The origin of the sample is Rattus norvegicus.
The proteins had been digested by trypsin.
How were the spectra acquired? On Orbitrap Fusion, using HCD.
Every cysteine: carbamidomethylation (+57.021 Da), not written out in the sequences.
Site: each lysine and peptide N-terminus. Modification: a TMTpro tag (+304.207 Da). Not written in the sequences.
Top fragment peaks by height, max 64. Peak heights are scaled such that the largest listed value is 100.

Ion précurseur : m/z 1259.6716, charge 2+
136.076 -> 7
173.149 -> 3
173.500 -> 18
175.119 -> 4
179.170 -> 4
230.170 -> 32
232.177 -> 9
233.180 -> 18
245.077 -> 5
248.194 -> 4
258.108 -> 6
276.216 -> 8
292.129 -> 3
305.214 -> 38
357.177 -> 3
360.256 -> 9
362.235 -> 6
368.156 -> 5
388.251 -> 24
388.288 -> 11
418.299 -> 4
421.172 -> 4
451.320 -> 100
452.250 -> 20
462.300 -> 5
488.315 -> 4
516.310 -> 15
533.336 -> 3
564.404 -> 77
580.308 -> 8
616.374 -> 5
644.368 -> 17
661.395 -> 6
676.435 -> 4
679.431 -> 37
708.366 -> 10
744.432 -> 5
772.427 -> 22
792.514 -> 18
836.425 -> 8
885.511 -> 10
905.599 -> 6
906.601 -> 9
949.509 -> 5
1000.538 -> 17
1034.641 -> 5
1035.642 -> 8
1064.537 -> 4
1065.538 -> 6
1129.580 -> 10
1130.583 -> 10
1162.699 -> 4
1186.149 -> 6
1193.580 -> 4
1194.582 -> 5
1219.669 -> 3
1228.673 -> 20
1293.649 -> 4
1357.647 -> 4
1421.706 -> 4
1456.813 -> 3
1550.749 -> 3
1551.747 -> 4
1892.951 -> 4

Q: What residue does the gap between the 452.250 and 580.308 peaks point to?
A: The spacing comes out at 128.058. That corresponds to glutamine (Q), residue mass 128.059.

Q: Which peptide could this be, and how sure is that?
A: M(+15.99)QQQLDEYQELLDIK 0.99

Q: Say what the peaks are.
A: 451.320 is y1, 564.404 is y2, 679.431 is y3, 792.514 is y4, 905.599 is y5, 1034.641 is y6, 1162.699 is y7, 452.250 is b1, 580.308 is b2, 708.366 is b3, 836.425 is b4, 949.509 is b5, 1064.537 is b6, 1193.580 is b7, 516.310 is b2-CH4SO, 644.368 is b3-CH4SO, 772.427 is b4-CH4SO, 885.511 is b5-CH4SO, 1000.538 is b6-CH4SO, 1129.580 is b7-CH4SO, 245.077 is internal DE, 258.108 is internal QE, 292.129 is internal YQ, 357.177 is internal QLD, 421.172 is internal EYQ, 136.076 is immonium Y, 305.214 is cleaved tag, 1130.583 is b7-CH4SO M+1, 1194.582 is b7 M+1

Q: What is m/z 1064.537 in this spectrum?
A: The peak at m/z 1064.537 is the ion b6, which here means the first 6 residues (MQQQLD), charge 1+.

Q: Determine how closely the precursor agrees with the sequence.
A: The theoretical m/z is 1259.6714, which gives an error of +0.2 ppm.

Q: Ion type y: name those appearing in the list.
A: y1, y2, y3, y4, y5, y6 and y7.

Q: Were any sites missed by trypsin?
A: Zero missed sites.